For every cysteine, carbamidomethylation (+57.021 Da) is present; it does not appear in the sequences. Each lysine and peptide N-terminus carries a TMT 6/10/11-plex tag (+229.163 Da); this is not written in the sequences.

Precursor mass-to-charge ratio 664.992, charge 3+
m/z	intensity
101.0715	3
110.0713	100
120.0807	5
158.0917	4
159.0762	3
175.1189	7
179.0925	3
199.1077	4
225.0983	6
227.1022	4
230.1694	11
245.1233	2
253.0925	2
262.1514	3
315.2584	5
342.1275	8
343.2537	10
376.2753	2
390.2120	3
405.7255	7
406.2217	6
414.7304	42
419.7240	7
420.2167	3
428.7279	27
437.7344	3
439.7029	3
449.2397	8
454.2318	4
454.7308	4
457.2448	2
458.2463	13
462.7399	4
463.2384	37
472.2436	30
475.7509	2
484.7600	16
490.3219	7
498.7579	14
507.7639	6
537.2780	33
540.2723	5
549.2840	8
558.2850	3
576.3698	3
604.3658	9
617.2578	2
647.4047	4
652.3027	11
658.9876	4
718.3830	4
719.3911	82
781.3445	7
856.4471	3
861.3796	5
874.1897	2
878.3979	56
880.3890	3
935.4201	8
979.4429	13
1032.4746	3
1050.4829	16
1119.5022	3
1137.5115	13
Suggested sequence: IFNDHSATPEDFQSR
Est. probability: 99%
Runners-up: none found
Calculated mass: 1991.9540 Da | Bond coverage: 14 of 14 | From protein: Signal transducer and activator of transcription (STAT6, A0A8V1A4W2) | Observed mass: 1991.954 Da | Order not shown by the fragments: none
Fragment ions: 101.0715 = imm(Q) | 110.0713 = imm(H) | 120.0807 = imm(F) | 158.0917 = y1-NH3+ | 159.0762 = int(SA) | 175.1189 = y1+ | 199.1077 = int(TP) | 225.0983 = int(HS) | 227.1022 = int(PE) | 230.1694 = cleaved tag | 245.1233 = y2-NH3+ | 253.0925 = int(DH) | 262.1514 = y2+ | 315.2584 = a1+ | 342.1275 = int(PED) | 343.2537 = b1+ | 390.2120 = y3+ | 419.7240 = b5-H2O++ | 420.2167 = b5-NH3++ | 428.7279 = b5++ | 439.7029 = y7++ | 463.2384 = b6-H2O++ | 472.2436 = b6++ | 490.3219 = b2+ | 498.7579 = b7-H2O++ | 507.7639 = b7++ | 537.2780 = y4+ | 549.2840 = b8-H2O++ | 558.2850 = b8++ | 576.3698 = a3+ | 604.3658 = b3+ | 617.2578 = int(PEDFQ) | 652.3027 = y5+ | 658.9876 = precursor-H2O+++ | 719.3911 = b4+ | 781.3445 = y6+ | 856.4471 = b5+ | 861.3796 = y7-NH3+ | 878.3979 = y7+ | 979.4429 = y8+ | 1032.4746 = y9-H2O+ | 1050.4829 = y9+ | 1119.5022 = y10-H2O+ | 1137.5115 = y10+

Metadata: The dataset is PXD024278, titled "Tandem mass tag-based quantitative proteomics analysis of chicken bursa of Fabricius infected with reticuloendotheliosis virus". This sample is of Gallus gallus origin. Experimental condition: strain: specific-pathogen-free chicken; material: bursa of Fabricius; fraction: 5. Enzymatic digestion was performed using trypsin. Fragment spectra were generated by HCD and measured on Q Exactive Plus.